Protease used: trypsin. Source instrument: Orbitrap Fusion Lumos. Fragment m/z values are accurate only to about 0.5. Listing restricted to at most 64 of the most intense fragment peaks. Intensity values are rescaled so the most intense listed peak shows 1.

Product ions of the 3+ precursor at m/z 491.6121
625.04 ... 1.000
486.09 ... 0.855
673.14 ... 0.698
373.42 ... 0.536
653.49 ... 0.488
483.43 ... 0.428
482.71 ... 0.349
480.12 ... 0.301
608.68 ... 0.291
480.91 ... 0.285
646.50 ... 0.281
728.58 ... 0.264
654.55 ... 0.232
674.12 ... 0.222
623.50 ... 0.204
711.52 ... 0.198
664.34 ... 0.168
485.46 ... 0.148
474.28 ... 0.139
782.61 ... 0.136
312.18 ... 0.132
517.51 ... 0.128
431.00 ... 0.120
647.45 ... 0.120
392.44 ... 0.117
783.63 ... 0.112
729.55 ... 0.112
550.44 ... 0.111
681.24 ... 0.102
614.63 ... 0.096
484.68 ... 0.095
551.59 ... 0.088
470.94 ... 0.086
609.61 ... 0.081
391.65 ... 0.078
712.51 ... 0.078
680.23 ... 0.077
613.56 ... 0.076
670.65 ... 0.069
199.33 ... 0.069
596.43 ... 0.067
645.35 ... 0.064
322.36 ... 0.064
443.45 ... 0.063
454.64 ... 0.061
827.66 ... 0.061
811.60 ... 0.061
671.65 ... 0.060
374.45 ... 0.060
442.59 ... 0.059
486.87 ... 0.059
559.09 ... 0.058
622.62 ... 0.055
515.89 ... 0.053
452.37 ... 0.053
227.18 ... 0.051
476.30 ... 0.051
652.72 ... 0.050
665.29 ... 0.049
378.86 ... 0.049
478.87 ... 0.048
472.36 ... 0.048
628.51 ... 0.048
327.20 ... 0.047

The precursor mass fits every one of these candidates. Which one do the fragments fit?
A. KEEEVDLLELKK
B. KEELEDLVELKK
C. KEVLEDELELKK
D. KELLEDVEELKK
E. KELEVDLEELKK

Candidate D: KELLEDVEELKK. Matches (b and y ions) = 6 for A, 7 for B, 6 for C, 13 for D and 9 for E.

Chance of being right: 99%
Fragment ions:
517.51: y4
646.50: y5
373.42: y6²⁺
431.00: y7²⁺
608.68: y10²⁺
673.14: y11²⁺
613.56: b5
728.58: b6
827.66: b7
478.87: b8²⁺
628.51: y5-H2O
596.43: b5-NH3
664.34: b11²⁺ or y11-H2O²⁺
486.09: p-H2O³⁺
647.45: y5+i
729.55: b6+i